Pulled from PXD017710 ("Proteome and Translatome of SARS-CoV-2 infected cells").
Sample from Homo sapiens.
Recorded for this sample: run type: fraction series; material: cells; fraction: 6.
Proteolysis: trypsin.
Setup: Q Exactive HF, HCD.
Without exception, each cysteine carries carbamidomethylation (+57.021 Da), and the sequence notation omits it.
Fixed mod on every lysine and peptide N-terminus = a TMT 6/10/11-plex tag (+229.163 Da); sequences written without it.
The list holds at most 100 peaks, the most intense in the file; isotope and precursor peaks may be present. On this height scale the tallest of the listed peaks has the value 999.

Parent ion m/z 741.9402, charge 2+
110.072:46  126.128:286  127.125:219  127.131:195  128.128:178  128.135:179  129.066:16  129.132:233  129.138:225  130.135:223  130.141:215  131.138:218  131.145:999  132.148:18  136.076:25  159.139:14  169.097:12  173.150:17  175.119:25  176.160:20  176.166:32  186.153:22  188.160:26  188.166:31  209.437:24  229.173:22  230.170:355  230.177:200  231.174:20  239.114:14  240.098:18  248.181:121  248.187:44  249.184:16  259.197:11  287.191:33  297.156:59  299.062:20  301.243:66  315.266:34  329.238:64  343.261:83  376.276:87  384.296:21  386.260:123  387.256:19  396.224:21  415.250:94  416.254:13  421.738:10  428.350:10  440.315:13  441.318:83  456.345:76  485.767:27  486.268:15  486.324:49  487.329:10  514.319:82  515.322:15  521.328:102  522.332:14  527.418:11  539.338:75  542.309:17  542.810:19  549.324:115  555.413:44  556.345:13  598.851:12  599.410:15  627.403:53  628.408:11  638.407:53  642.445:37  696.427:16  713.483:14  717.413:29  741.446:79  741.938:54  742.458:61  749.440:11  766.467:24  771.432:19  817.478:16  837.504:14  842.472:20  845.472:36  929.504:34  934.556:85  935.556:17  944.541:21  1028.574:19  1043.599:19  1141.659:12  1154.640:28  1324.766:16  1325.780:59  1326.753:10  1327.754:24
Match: VGYPAQVYK, 99%
Formula: C65[13C]8H113N13[15N]2O17 | Explained intensity: 69% | Cleavages seen: 8 of 8 | Protein match: Signal-induced proliferation-associated 1-like protein 3 (SIPA1L3, O60292) | Residues: 1409-1417 | Taxon: Homo sapiens | Residues whose order the peaks leave open: none
Assigned peaks: 131.15 -> reporter ion; 230.17 -> tag ion; 126.13 -> reporter ion; 129.13 -> reporter ion; 129.14 -> reporter ion; 130.14 -> reporter ion; 127.13 -> reporter ion; 131.14 -> reporter ion; 130.14 -> reporter ion; 127.13 -> reporter ion; 128.14 -> reporter ion; 128.13 -> reporter ion; 386.26 -> b2; 549.32 -> b3; 521.33 -> a3; 376.28 -> y1; 934.56 -> y6; 539.34 -> y2; 301.24 -> a1; 329.24 -> b1; 297.16 -> int(PAQ); 741.94 -> p^2; 638.41 -> y3; 845.47 -> b6; 717.41 -> b5; 1154.64 -> y8; 136.08 -> imm(Y); 766.47 -> y4; 396.22 -> int(PAQV); 944.54 -> b7; 231.17 -> tag ion+i; 132.15 -> reporter ion+i; 935.56 -> y6+i; 817.48 -> a6; 837.50 -> y5; 522.33 -> a3+i; 749.44 -> y4-NH3